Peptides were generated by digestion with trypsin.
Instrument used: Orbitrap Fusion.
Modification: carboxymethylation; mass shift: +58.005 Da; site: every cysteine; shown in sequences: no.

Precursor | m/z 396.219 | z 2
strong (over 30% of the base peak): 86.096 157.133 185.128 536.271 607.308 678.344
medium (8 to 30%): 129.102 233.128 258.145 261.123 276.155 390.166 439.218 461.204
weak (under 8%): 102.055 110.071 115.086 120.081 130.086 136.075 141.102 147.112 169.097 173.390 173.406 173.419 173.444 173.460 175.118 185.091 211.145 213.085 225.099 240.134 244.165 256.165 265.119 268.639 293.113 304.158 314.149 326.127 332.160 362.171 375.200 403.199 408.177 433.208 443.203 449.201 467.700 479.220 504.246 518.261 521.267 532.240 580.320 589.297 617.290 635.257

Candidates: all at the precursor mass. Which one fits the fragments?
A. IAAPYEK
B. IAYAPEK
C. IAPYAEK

A
b and y ions with a match: 10 for A, 6 for B and 6 for C.

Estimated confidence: almost certain
Identified fragments:
mz,ion
86.096,imm(L/I)
102.055,imm(E)
129.102,y1-H2O
130.086,y1-NH3
136.075,imm(Y)
141.102,int(AP-CO)
147.112,y1
157.133,a2
169.097,int(AP)
185.128,b2
233.128,int(PY-CO)
240.134,int(AAP)
256.165,b3
258.145,y2-H2O
261.123,int(PY)
265.119,int(YE-CO)
268.639,y4^2+
276.155,y2
293.113,int(YE)
304.158,y5^2+
332.160,int(APY)
390.166,int(PYE)
403.199,int(AAPY)
439.218,y3
461.204,int(APYE)
518.261,y4-H2O
536.271,y4
589.297,y5-H2O
607.308,y5
678.344,y6